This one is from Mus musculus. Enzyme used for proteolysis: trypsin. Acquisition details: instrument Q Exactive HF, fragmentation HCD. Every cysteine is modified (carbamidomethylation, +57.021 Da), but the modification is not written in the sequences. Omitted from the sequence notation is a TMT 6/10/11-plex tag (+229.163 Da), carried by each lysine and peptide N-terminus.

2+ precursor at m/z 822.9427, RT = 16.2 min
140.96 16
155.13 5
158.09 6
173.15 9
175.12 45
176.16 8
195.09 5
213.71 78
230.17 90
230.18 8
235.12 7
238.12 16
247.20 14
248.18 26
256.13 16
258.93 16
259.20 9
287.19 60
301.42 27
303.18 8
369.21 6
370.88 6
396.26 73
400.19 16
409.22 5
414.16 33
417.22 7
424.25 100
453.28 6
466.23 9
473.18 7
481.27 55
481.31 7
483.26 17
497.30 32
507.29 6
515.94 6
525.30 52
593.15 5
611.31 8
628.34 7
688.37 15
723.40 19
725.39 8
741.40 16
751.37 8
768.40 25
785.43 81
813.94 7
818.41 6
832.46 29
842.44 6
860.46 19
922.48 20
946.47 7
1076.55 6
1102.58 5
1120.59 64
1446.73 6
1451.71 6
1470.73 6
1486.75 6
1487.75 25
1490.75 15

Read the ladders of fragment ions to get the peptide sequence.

Neutral precursor mass: 1643.871 Da, from m/z 822.9427 at charge 2+.

Reading from the C-terminal end, the y series starts at water plus a proton (19.018):
y1 175.12: +156.10 = R
y2 303.18: +128.06 = Q
y3 417.22: +114.04 = N
y? 688.37: +271.15 = an unread stretch
y? 785.43: +97.06 = P
y? 922.48: +137.05 = H
y? 1120.59: +198.11 = a gap (could be P + T, in either order)
What remains between the final y ion and the whole peptide (MH+)? 524.29 = an unread stretch

b ions in order from the N-terminus, measured from a proton (1.007):
b1 287.19: +286.18 = G with the terminal +229.16
b2 424.25: +137.06 = H
b3 525.30: +101.05 = T
b5 723.40: +198.10 = a gap (could be P + T, in either order)
b6 860.46: +137.06 = H

That gives GHT<198.10>HP<271.15>NQR; these steps do not settle the rest.

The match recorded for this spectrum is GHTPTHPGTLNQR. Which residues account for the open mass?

198.10: PT, 198.100 by calculation
271.15: GTL, 271.153 by calculation
The peptide's calculated mass is 1643.869 Da.

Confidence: 0.99
Annotated peaks:
158.09  y1-NH3
175.12  y1
230.17  whole tag
235.12  internal HP
238.12  internal PGT-H2O
256.13  internal PGT
259.20  a1
287.19  b1
303.18  y2
369.21  internal PGTL
396.26  a2
400.19  y3-NH3
417.22  y3
424.25  b2
483.26  internal PGTLN
497.30  a3
507.29  b3-H2O
525.30  b3
611.31  y11^2
688.37  y6
723.40  b5
768.40  y7-NH3
785.43  y7
813.94  precursor-H2O^2
832.46  a6
842.44  b6-H2O
860.46  b6
922.48  y8
1102.58  y10-H2O
1120.59  y10